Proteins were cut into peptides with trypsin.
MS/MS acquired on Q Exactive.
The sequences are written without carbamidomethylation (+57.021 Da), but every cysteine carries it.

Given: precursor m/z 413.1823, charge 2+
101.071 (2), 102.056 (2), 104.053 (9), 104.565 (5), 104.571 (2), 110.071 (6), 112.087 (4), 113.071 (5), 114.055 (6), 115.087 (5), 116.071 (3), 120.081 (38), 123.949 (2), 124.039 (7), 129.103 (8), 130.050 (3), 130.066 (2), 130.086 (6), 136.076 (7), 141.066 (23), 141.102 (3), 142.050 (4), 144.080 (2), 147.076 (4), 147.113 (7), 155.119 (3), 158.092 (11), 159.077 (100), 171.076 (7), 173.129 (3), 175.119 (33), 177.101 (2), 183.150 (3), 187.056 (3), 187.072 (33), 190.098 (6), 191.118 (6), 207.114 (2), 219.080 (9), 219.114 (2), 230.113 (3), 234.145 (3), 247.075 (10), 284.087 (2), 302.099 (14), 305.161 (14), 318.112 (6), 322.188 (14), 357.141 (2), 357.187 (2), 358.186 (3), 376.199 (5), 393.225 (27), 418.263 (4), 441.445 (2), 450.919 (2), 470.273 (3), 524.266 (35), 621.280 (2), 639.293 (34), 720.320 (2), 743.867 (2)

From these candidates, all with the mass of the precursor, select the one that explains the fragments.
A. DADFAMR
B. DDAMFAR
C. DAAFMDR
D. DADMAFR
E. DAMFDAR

D fits best. Totals of matched b and y ions: 5 for A, 4 for B, 3 for C, 7 for D and 4 for E.

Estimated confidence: very high
Peak assignments:
imm. M	104.053
imm. R-17	112.087
imm. F	120.081
y1-17	158.092
a2	159.077
y1	175.119
b2	187.072
internal-AF-28	191.118
internal-DM-28	219.080
internal-AF	219.114
internal-DM	247.075
b3-18	284.087
b3	302.099
y2-17	305.161
internal-ADM	318.112
y2	322.188
y3-17	376.199
y3	393.225
y4	524.266
y5-18	621.280
y5	639.293